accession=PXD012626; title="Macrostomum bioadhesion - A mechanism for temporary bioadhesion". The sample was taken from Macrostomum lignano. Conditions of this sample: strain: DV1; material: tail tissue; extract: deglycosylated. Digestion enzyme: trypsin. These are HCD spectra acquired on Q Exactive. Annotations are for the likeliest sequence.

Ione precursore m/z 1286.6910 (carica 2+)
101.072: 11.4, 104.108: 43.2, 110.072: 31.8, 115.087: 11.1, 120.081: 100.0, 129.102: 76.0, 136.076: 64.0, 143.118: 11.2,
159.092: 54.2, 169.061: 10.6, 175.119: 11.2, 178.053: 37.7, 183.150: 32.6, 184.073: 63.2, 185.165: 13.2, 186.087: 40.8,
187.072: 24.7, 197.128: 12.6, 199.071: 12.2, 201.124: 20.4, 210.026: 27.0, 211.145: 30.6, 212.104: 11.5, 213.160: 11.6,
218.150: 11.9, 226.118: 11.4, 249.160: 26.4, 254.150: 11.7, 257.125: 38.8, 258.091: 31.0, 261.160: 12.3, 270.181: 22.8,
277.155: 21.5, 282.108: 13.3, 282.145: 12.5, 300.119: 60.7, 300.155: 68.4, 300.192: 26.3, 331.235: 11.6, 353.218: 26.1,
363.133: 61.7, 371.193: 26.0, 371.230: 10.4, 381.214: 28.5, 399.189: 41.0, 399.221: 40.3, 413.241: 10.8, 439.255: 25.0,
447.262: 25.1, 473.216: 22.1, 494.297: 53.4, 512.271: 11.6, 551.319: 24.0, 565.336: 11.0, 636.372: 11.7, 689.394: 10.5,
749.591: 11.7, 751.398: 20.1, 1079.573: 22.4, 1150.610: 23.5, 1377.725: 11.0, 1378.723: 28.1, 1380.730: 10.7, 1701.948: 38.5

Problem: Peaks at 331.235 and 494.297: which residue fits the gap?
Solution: Gap of 163.062 observed, consistent with residue mass 163.063 for tyrosine (Y).

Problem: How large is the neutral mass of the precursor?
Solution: Multiplying (m/z − 1.00728) by 2 gives a neutral mass of 2571.367 Da.

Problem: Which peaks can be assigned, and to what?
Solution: 218.15: y2, 331.24: y3, 494.30: y4, 565.34: y5, 636.37: y6, 751.40: y7, 1079.57: y10, 1150.61: y11, 1378.72: y13, 1701.95: y16, 187.07: b2, 300.16: b3, 399.22: b4, 129.10: y1-H2O, 201.12: y2-NH3, 169.06: b2-H2O, 282.15: b3-H2O, 381.21: b4-H2O, 551.32: b6-H2O, 371.23: a4, 270.18: internal GLV, 371.19: internal IDAA, 413.24: internal LDLA, 439.26: internal PLLD, 136.08: immonium Y

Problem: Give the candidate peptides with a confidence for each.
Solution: EGLVLGMGNPLLDLANTIDAAYLAK 99%

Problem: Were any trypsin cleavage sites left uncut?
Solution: No missed sites.

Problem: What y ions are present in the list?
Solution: y2, y3, y4, y5, y6, y7, y10, y11, y13 and y16.